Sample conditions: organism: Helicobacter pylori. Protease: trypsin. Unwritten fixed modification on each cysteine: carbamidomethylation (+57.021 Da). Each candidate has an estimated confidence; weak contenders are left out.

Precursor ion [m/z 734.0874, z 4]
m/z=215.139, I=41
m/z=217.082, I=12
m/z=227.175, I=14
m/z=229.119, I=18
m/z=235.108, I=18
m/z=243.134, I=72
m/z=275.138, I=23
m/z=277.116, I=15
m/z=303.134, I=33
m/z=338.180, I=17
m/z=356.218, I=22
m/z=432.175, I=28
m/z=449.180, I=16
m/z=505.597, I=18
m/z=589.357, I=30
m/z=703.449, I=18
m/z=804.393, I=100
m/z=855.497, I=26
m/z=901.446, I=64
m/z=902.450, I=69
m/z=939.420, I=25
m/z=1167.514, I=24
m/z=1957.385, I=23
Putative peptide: VAGNSIDFEGLEEHFGDTNPPYFSYK (about even)
Measured neutral mass: 2932.320 Da
Explained peaks: 804.393 -> b8, 901.446 -> y7, 902.450 -> y7 iso1